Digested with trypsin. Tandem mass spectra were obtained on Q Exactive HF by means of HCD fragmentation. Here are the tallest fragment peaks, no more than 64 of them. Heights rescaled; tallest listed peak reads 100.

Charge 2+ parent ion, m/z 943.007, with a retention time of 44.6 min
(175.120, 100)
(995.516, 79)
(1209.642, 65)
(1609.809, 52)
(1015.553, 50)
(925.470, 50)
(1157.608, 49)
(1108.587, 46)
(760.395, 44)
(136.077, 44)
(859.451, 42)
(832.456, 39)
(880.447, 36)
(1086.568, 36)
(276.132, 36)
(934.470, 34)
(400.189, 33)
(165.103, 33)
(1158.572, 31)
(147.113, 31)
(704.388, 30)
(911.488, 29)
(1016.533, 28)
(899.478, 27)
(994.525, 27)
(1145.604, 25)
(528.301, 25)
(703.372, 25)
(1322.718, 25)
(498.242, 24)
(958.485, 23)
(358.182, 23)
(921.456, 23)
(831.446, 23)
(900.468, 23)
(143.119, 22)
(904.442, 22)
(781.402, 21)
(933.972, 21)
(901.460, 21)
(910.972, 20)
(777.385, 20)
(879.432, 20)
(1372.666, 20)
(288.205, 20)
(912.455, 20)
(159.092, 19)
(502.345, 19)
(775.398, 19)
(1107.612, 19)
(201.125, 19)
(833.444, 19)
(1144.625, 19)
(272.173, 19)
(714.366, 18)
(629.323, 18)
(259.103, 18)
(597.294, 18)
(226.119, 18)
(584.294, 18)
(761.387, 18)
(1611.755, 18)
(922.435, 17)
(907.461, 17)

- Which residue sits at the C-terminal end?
  Lysine [K].

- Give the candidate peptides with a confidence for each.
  {"LSVEEAVAAGVVGGEIQEK": "99%"}

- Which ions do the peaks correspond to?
  1015.55 [y10] | 1157.61 [y12] | 760.40 [y7] | 859.45 [y8] | 1086.57 [y11] | 934.47 [p-NH3 2+] | 147.11 [y1] | 703.37 [y6] | 781.40 [b8-H2O] | 1107.61 [b12-H2O] | 201.13 [b2] | 629.32 [b6]

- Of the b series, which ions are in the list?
  b2 and b6.

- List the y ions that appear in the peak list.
  y1, y6, y7, y8, y10, y11 and y12.

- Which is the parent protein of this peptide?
  Epiplakin (EPPK1, P58107), residues 2281 to 2299.

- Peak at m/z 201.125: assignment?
  The peak at m/z 201.125 comes from b2, that is, the first 2 residues (LS), charge 1+.